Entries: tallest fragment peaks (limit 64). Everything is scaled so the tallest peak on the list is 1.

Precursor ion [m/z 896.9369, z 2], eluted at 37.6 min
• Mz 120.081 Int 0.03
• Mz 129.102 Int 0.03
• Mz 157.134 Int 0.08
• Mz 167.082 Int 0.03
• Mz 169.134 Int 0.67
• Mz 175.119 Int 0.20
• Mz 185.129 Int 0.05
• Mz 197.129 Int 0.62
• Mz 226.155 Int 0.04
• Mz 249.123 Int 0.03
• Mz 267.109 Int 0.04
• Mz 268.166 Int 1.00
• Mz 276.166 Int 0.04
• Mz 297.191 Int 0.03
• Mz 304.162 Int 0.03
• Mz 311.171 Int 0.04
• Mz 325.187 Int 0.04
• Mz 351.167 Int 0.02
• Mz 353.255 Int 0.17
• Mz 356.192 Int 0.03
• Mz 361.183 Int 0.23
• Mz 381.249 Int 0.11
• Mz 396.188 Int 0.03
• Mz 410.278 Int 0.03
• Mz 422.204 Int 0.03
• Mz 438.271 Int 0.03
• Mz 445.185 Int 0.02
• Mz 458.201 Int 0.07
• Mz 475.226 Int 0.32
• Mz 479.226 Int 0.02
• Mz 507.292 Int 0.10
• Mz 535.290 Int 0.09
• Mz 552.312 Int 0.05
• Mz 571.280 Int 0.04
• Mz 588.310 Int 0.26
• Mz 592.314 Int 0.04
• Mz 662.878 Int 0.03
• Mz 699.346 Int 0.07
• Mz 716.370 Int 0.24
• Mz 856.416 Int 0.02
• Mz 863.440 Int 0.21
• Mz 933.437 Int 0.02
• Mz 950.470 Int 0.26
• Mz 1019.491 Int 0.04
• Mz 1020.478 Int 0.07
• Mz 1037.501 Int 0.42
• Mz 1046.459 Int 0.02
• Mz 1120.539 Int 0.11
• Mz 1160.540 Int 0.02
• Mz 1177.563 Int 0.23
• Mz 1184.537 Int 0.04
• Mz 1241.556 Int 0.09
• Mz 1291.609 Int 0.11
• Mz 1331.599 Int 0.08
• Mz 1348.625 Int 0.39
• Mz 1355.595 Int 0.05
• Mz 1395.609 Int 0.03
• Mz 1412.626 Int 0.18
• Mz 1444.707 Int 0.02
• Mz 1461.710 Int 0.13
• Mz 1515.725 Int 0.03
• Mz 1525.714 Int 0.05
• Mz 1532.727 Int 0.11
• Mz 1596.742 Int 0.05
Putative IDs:
#1 PVALGNGM(ox)SSFQLNGER, 99%
Theoretical neutral mass: 1791.8574 Da
Mass error: +1.0 ppm
Bonds covered: 15 of 16
Protein: Mitogen-activated protein kinase kinase kinase kinase 3 (MAP4K3, Q8IVH8)
Neutral mass: 1791.859 Da
Order taken from the database: P1-V2
Assigned peaks:
immonium F: 120.081
internal-AL-CO: 157.134
a2+: 169.134
y1+: 175.119
internal-AL: 185.129
b2+: 197.129
b3+: 268.166
y2+: 304.162
a4+: 353.255
internal-QLN: 356.192
y3+: 361.183
b4+: 381.249
a5+: 410.278
b5+: 438.271
y4-NH3+: 458.201
y4+: 475.226
b6-NH3+: 535.290
b6+: 552.312
y5-NH3+: 571.280
y5+: 588.310
b7-NH3+: 592.314
y6-NH3+: 699.346
y6+: 716.370
y7+: 863.440
y8-NH3+: 933.437
y8+: 950.470
y9-H2O+: 1019.491
y9-NH3+: 1020.478
y9+: 1037.501
y10-CH4SO+: 1120.539
y11-CH4SO+: 1177.563
y10+: 1184.537
y11+: 1241.556
y12-CH4SO+: 1291.609
y13-CH4SO+: 1348.625
y12+: 1355.595
y13+: 1412.626
y14-CH4SO+: 1461.710
y14+: 1525.714
y15+: 1596.742

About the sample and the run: Taxonomy: Homo sapiens. Enzymatic digestion was performed using trypsin. Fragmentation technique: HCD.